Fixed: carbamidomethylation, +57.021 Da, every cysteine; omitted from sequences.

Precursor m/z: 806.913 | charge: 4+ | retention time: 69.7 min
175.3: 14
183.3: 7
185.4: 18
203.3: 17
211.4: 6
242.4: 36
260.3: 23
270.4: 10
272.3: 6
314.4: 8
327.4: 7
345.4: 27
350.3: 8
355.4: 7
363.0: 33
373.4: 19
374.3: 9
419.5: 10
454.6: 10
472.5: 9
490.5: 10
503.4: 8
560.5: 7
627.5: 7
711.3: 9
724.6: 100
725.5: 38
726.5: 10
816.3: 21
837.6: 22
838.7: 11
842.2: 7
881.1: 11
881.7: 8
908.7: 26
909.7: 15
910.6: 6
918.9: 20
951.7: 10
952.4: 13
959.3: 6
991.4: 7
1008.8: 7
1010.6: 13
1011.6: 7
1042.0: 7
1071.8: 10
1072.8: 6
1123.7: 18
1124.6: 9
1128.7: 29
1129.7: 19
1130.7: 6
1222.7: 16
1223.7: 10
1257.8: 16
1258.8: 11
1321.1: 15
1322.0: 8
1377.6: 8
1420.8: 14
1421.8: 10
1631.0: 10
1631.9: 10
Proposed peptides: {"TTGIVLDS(fo)GDGVTHNVPIYEGYALPHAIMR": "low, 50%", "TTGIVLDSGDGVT(fo)HNVPIYEGYALPHAIMR": "very low, 30%", "another sequence or form": "very low, 20%"}
Localization is not certain.
Observed mass: 3223.623 Da
Peak identities (first sequence): y1 175.3, b2 203.3, b3-H2O 242.4, b3 260.3, y5++ 314.4, a4 345.4, b4-H2O 355.4, y6++ 363.0, b4 373.4, y3 419.5, b5 472.5, y4 490.5, y5 627.5, y12++ 711.3, y6 724.6, y6 M+1 725.5, y14++ 816.3, y7 837.6, y7 M+1 838.7, y24+++ 881.1, y8 908.7, y8 M+1 909.7, y25+++ 918.9, y26+++ 951.7, y17++ 991.4, y9 1071.8, y9 M+1 1072.8, y10 1128.7, y10 M+1 1129.7, y11 1257.8, y11 M+1 1258.8, y24++ 1321.1, y25++ 1377.6, y12 1420.8, y12 M+1 1421.8, y14 1631.0, y14 M+1 1631.9

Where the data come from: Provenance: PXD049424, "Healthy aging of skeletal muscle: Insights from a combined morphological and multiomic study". The sample was obtained from Homo sapiens. Recorded for this sample: material: skeletal muscle biopsy; clinical group: healthy (no neuromuscular disorder); extract: whole tissue protein lysate, tryptic digest. The peptides come from proteins digested with trypsin. Mass spectrometer Orbitrap Fusion Lumos, fragmentation HCD. The fragment scans are low resolution (about ±0.5 m/z).